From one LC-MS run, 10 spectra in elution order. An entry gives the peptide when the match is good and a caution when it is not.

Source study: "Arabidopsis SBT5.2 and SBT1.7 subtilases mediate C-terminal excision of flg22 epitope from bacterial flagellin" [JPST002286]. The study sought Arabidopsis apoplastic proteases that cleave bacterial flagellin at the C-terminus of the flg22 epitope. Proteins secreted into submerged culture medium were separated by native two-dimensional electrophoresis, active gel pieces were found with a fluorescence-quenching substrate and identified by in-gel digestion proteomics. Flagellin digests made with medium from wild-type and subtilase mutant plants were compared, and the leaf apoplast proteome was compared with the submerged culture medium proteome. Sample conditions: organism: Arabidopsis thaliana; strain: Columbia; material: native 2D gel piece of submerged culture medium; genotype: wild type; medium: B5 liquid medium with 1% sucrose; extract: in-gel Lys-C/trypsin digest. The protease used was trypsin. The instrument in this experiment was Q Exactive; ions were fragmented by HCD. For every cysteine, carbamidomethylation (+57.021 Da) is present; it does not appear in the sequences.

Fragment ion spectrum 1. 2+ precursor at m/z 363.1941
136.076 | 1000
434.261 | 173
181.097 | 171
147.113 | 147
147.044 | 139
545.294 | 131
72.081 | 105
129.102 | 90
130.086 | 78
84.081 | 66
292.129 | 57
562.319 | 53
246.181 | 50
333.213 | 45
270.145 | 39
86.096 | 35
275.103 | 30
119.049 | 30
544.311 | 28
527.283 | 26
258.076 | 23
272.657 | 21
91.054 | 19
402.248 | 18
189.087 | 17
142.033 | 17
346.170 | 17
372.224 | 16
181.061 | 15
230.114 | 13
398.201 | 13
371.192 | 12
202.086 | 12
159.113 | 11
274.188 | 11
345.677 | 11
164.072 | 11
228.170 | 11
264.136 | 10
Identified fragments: no ion series assigned
Ranking: none found

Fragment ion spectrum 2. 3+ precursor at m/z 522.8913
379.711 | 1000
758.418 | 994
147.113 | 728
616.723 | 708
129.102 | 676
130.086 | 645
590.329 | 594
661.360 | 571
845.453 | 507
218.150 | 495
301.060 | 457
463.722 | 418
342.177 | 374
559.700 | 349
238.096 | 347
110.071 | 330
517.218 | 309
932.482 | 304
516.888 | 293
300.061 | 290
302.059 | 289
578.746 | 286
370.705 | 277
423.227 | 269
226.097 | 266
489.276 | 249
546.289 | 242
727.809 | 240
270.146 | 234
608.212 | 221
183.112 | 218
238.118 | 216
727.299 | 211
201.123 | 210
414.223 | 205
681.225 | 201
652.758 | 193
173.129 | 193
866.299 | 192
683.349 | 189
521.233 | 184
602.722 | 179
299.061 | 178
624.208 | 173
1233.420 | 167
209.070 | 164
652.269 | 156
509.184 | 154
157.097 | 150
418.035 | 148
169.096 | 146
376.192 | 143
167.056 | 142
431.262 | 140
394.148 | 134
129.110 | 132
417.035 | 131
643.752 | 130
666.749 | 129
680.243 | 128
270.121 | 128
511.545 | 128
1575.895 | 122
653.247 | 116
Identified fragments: no ion series assigned
Ranking: no confident match
Part of the spectrum fits: LSSPATLNSR, 2+, precursor 523.29. Ions: b_2 201.123, y_3 376.192, y_4 489.276, y_5 590.329, y_6 661.360, y_7 758.418, y_8 845.453, y_9 932.482

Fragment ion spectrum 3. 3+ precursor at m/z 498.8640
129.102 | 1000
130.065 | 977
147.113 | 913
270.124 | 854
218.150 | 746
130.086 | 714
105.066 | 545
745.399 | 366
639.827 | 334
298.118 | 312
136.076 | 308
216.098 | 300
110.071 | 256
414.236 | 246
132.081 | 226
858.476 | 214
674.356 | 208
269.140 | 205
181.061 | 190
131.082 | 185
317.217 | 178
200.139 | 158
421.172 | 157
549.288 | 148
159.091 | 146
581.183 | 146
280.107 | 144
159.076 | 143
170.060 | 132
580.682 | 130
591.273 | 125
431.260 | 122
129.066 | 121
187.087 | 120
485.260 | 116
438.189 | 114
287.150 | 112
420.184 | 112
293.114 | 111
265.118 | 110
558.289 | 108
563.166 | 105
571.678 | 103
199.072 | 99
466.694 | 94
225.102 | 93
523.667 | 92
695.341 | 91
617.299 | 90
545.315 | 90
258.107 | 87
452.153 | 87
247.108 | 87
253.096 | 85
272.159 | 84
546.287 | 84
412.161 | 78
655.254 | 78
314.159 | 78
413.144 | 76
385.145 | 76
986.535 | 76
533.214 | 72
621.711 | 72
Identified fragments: no ion series assigned
Ranking: unknown
Part of the spectrum fits: SQYEQLAEQNRK, 3+, precursor 498.58. Ions: y_1 147.113, b_2 216.098, y_4 545.315, y_5 674.356, y_6 745.399, y_7 858.476, y_8 986.535

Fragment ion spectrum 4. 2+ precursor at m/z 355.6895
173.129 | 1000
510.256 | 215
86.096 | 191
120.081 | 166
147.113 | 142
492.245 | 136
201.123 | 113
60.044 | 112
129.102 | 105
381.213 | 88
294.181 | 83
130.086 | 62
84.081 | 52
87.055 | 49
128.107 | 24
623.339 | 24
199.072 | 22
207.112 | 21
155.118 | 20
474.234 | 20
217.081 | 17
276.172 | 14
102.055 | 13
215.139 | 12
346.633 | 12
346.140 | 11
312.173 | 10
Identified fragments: no ion series assigned
Ranking: none found

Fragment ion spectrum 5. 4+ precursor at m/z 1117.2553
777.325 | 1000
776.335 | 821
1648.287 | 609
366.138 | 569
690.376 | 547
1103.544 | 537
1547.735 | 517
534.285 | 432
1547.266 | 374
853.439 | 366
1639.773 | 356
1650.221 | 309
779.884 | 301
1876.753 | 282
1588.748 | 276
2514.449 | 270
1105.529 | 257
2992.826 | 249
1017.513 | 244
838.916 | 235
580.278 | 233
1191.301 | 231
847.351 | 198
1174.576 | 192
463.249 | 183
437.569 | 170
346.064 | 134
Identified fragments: no ion series assigned
Ranking: no confident match

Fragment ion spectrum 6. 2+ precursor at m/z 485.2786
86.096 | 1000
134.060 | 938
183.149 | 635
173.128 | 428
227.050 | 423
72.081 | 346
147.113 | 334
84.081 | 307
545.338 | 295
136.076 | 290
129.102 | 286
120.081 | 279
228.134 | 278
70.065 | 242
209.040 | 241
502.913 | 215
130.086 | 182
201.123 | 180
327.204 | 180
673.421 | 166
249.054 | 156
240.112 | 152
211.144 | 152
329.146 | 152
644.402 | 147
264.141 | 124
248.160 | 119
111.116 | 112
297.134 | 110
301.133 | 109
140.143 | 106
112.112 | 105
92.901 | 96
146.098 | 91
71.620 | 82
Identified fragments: no ion series assigned
Ranking: no confident match

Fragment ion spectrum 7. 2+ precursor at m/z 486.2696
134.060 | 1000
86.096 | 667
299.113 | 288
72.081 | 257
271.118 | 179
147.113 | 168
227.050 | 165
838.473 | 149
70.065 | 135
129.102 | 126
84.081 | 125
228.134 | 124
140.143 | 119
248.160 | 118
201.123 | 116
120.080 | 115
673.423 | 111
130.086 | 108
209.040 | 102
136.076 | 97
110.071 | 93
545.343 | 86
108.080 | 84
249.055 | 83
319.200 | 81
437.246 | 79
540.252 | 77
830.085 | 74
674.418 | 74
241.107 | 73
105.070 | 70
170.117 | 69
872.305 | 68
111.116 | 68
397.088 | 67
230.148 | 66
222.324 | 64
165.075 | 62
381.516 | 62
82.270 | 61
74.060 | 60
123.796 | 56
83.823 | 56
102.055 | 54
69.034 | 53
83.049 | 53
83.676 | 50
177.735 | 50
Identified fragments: no ion series assigned
Ranking: no confident match

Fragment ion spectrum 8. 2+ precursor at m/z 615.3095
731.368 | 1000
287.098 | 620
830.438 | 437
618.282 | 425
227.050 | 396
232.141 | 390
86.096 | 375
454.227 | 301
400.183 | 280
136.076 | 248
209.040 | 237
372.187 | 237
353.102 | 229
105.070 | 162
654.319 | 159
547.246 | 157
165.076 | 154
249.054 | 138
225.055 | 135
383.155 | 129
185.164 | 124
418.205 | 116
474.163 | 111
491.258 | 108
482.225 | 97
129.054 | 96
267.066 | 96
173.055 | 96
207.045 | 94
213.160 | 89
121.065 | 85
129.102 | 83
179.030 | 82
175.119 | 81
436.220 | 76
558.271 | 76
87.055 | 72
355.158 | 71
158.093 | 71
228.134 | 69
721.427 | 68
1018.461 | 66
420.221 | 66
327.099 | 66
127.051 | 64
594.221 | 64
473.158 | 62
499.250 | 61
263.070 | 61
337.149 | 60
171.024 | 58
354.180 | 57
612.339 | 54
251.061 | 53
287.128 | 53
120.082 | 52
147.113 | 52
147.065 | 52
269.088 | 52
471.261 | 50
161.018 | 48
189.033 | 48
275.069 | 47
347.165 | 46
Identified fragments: no ion series assigned
Ranking: unknown

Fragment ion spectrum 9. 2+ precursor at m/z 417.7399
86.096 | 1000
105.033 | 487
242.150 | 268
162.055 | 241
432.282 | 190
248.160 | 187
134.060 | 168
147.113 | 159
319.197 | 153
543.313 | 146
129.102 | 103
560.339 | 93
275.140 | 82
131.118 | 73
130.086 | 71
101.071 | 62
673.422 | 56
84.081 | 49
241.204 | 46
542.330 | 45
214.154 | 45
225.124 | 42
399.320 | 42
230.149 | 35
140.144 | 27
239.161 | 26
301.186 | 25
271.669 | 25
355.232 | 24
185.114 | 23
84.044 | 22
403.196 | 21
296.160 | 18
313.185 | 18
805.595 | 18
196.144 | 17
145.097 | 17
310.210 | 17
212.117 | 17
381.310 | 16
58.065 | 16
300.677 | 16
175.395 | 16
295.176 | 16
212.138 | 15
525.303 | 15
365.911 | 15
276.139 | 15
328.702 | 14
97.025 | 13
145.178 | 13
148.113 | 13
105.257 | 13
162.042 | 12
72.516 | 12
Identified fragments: no ion series assigned
Ranking: not identified

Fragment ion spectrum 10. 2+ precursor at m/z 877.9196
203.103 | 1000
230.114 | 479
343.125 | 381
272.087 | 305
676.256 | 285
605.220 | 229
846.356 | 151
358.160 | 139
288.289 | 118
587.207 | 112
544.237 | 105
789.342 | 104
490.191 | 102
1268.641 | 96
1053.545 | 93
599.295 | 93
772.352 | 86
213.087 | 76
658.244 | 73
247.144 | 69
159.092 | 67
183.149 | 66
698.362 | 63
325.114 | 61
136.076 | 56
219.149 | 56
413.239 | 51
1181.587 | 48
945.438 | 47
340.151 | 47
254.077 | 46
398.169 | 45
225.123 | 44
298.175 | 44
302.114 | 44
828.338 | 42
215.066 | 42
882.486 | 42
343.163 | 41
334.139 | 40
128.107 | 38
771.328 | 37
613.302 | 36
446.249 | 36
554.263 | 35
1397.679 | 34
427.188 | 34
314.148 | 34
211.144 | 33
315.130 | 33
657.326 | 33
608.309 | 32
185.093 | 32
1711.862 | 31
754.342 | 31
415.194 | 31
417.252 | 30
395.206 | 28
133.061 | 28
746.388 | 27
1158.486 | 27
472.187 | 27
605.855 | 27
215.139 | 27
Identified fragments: no ion series assigned
Ranking: not identified